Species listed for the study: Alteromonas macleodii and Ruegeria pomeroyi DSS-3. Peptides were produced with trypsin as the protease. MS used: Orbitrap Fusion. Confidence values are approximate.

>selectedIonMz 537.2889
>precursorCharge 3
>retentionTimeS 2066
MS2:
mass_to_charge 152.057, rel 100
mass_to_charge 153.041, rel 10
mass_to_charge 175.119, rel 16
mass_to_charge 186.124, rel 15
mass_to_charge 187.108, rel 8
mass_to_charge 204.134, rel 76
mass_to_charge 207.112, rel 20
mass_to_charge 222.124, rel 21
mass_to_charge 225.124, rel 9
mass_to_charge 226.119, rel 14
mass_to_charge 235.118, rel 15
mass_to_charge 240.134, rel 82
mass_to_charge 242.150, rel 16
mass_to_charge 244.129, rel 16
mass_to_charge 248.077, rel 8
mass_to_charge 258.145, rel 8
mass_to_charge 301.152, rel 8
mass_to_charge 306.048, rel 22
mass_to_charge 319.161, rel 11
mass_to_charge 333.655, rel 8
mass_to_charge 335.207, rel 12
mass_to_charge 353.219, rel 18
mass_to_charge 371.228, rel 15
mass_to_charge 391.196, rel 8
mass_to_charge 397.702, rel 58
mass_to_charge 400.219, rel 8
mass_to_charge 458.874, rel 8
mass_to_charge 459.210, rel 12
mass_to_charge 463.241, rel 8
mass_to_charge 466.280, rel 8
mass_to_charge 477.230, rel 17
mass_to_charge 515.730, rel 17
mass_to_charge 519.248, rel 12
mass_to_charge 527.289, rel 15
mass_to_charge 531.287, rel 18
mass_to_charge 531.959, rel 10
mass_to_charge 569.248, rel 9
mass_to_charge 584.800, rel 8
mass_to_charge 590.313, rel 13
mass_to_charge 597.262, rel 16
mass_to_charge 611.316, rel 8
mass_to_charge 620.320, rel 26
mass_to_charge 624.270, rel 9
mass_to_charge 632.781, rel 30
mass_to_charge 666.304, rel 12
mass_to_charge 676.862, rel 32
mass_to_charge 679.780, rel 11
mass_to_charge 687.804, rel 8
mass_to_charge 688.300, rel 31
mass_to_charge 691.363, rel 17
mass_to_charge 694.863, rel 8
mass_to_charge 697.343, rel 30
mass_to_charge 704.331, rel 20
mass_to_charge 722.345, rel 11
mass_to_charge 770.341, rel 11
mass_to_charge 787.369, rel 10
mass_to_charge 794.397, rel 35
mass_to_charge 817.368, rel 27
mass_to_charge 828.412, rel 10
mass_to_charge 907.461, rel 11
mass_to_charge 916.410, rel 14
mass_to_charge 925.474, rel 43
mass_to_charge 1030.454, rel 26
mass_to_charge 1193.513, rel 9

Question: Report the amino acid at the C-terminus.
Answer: That is lysine (K).

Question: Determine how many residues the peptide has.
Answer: It contains 15 residues.

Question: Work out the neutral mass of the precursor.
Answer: 1608.845 Da, from (m/z − 1.00728) × 3.

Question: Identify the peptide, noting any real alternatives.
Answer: EKIADKPHTLSADGK (99%)

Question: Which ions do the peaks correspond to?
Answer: 240.134 [b2-18]; 204.134 [y2]; 925.474 [y9]; 676.862 [y13^2+]; 620.320 [y12^2+]; 353.219 [b3-18]; 531.287 [precursor-18^3+]; 477.230 [y5]; 691.363 [y7]; 527.289 [y10^2+]; 371.228 [b3]; 590.313 [y6]; 907.461 [y9-18]; 319.161 [y3]; 258.145 [b2]; 584.800 [y11^2+]; 463.241 [y9^2+]; 301.152 [y3-18]; 611.316 [y12-18^2+]; 694.863 [b13-18^2+]; 187.108 [y2-17]
Probably co-isolated: KGDVTSNDPC(cam)AYRK, 3+, precursor 537.59. Ions: 186.124 [b2]; 400.219 [b4]; 466.280 [y3]; 697.343 [y5]; 794.397 [y6]; 817.368 [b8]